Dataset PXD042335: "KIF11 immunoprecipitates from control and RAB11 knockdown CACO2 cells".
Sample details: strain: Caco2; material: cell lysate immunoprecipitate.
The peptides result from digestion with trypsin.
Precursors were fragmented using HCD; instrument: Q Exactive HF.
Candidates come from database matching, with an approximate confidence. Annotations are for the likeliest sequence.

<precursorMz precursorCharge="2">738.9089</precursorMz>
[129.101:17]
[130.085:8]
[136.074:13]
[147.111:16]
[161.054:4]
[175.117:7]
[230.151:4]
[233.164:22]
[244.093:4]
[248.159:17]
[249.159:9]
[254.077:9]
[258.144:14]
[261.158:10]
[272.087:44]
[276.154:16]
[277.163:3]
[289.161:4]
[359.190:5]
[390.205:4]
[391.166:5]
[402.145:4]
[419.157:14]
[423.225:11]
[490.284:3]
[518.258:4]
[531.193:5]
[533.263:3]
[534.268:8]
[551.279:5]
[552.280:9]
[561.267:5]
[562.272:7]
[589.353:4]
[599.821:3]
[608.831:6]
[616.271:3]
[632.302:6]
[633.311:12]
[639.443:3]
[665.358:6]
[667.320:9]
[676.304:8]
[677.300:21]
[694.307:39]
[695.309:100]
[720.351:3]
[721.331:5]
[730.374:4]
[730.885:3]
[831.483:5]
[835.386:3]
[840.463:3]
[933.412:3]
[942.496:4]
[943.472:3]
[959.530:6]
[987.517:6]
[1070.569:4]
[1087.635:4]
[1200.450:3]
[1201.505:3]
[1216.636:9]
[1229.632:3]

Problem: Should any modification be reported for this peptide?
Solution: No modification to report.

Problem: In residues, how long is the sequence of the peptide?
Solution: Residues: 12.

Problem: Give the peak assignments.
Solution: 147.11 is y1 +K | 248.16 is y2 +T | 490.28 is y4 +LE | 589.35 is y5 +V | 831.48 is y7 +NK | 959.53 is y8 +Q | 1216.64 is y10 +EQ | 608.83 is y10^2 | 665.36 is y11^2 +L | 261.16 is b2 +FL | 390.21 is b3 +E | 518.26 is b4 +Q | 987.52 is b8 | 1229.63 is b10 +LE | 129.10 is y1-18 | 130.09 is y1-17 | 230.15 is y2-18 | 359.19 is y3-18 | 1070.57 is y9-17 | 599.82 is y10-18^2 | 233.16 is a2

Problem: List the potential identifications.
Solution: {"FLEQQNKVLETK": "99%"}

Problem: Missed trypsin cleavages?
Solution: 1 skipped, after K7.

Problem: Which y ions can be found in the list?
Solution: y1, y2, y4, y5, y7, y8, y10 and y11.

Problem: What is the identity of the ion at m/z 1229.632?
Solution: The m/z 1229.632 peak is b10, meaning the first 10 residues (FLEQQNKVLE), charge 1+.

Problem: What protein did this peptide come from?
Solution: Keratin, type II cytoskeletal 75 (KRT75, O95678), residues 169 to 180 (other genes whose proteins hold it: 6).